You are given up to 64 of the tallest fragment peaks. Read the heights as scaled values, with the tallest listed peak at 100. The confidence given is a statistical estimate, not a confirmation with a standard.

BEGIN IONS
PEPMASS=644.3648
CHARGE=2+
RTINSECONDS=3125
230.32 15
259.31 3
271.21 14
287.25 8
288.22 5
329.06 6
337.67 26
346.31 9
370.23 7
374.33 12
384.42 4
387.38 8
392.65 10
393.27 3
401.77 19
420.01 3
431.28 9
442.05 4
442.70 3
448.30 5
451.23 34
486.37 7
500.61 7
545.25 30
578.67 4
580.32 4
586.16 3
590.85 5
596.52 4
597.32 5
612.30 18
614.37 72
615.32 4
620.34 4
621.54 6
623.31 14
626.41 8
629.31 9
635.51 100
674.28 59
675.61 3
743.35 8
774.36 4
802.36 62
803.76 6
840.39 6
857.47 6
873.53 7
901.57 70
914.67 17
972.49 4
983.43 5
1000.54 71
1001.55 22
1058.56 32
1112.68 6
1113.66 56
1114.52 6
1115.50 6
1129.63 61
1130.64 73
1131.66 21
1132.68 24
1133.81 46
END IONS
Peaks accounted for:
259.31: a(1)
271.21: y(2)-NH3
287.25: b(1)
288.22: y(2)
346.31: a(2)
370.23: y(3)-NH3
374.33: b(2)
387.38: y(3)
431.28: b(3)
486.37: y(4)
545.25: b(4)
597.32: y(5)-NH3
614.37: y(5)
615.32: y(5) M+1
635.51: prec-H2O++
674.28: b(5)
743.35: y(6)
774.36: a(6)
802.36: b(6)
840.39: y(7)-NH3
857.47: y(7)
873.53: a(7)
901.57: b(7)
914.67: y(8)
1000.54: b(8)
1001.55: y(9)
1113.66: b(9)
1114.52: b(9) M+1
Proposed peptides:
1. [TMT6plex]-GSGNEQVVIR | 99%
Modifications: a TMT 6/10/11-plex tag on the N-terminus
Chemical formula: C51[13C]4H95N16[15N]O18
Theoretical neutral mass: 1286.7146 Da
Matched intensity: 58%
Bonds covered: 9 of 9
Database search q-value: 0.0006
Protein match: Lysosomal alpha-mannosidase (PAPYR_630, A0ABQ8UYI2)
Protein positions: 898-907
Taxon: Paratrimastix pyriformis
Neutral mass: 1286.715 Da
Stretches of unproven order: none

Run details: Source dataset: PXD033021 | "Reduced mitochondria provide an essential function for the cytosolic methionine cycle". In terms of species, the sample is from Paratrimastix pyriformis. Experimental condition: material: cells; tmt channels: differential centrifugation subcellular fractions (LOPIT). Protein cleavage by trypsin. Data were collected with CID fragmentation on Orbitrap Fusion. Fragment tolerance: 0.5 m/z.